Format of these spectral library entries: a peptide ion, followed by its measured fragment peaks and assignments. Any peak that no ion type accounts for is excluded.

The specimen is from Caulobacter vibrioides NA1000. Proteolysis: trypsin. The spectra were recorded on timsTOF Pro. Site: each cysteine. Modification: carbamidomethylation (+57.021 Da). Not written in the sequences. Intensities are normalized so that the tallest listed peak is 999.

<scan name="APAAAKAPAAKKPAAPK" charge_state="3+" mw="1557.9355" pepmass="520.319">
<peak_list>
<ion x="246.650" intensity="85" ion="b6-H2O^2"/>
<ion x="439.265" intensity="75" ion="internal PAAAK"/>
<ion x="483.289" intensity="89" ion="y5"/>
<ion x="489.810" intensity="80" ion="y10^2"/>
<ion x="510.308" intensity="227" ion="b6"/>
<ion x="514.318" intensity="91" ion="prec-H2O^3"/>
<ion x="525.322" intensity="71" ion="y11^2"/>
<ion x="589.375" intensity="120" ion="y12^2"/>
<ion x="611.378" intensity="55" ion="y6"/>
<ion x="622.887" intensity="57" ion="b14^2"/>
<ion x="624.891" intensity="206" ion="y13^2"/>
<ion x="695.935" intensity="227" ion="y15^2"/>
<ion x="744.448" intensity="91" ion="y16^2"/>
<ion x="978.594" intensity="227" ion="y10"/>
<ion x="1049.639" intensity="181" ion="y11"/>
<ion x="1319.813" intensity="279" ion="y14"/>
<ion x="1390.858" intensity="687" ion="y15"/>
<ion x="1487.914" intensity="858" ion="y16"/>
<ion x="1558.948" intensity="999" ion="prec"/>
</peak_list>
</scan>
How sure: 0.99

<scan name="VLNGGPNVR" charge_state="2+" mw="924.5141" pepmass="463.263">
<peak_list>
<ion x="468.255" intensity="56" ion="y4-NH3"/>
<ion x="485.283" intensity="205" ion="y4"/>
<ion x="525.271" intensity="61" ion="y5-NH3"/>
<ion x="542.307" intensity="259" ion="y5"/>
<ion x="582.300" intensity="108" ion="y6-NH3"/>
<ion x="599.331" intensity="458" ion="y6"/>
<ion x="696.342" intensity="186" ion="y7-NH3"/>
<ion x="713.371" intensity="999" ion="y7"/>
<ion x="826.458" intensity="144" ion="y8"/>
</peak_list>
</scan>
How sure: 0.99

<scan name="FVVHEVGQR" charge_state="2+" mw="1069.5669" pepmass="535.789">
<peak_list>
<ion x="219.150" intensity="70" ion="a2"/>
<ion x="303.177" intensity="32" ion="y2"/>
<ion x="360.201" intensity="111" ion="y3"/>
<ion x="363.189" intensity="320" ion="y6^2"/>
<ion x="412.721" intensity="72" ion="y7^2"/>
<ion x="455.278" intensity="24" ion="a4"/>
<ion x="459.270" intensity="189" ion="y4"/>
<ion x="462.257" intensity="107" ion="y8^2"/>
<ion x="483.274" intensity="113" ion="b4"/>
<ion x="588.310" intensity="583" ion="y5"/>
<ion x="708.351" intensity="30" ion="y6-NH3"/>
<ion x="725.369" intensity="443" ion="y6"/>
<ion x="824.432" intensity="545" ion="y7"/>
<ion x="923.512" intensity="32" ion="y8"/>
<ion x="1070.571" intensity="999" ion="prec"/>
</peak_list>
</scan>
How sure: 0.99

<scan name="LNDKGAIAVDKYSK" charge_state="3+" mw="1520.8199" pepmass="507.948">
<peak_list>
<ion x="405.718" intensity="115" ion="y7^2"/>
<ion x="453.245" intensity="101" ion="b4-H2O"/>
<ion x="471.258" intensity="70" ion="b4"/>
<ion x="502.272" intensity="90" ion="prec-NH3^3"/>
<ion x="525.301" intensity="208" ion="y4"/>
<ion x="581.832" intensity="70" ion="y11-NH3^2"/>
<ion x="582.294" intensity="140" ion="b6-NH3"/>
<ion x="599.311" intensity="563" ion="b6"/>
<ion x="640.332" intensity="999" ion="y5"/>
<ion x="647.857" intensity="168" ion="y12^2"/>
<ion x="696.369" intensity="93" ion="y13-NH3^2"/>
<ion x="712.395" intensity="388" ion="b7"/>
<ion x="739.400" intensity="721" ion="y6"/>
<ion x="766.408" intensity="88" ion="b8-NH3"/>
<ion x="783.439" intensity="194" ion="b8"/>
<ion x="810.433" intensity="523" ion="y7"/>
<ion x="923.527" intensity="93" ion="y8"/>
<ion x="1051.578" intensity="81" ion="y10"/>
<ion x="1179.674" intensity="440" ion="y11"/>
<ion x="1408.744" intensity="543" ion="y13"/>
</peak_list>
</scan>
How sure: 0.99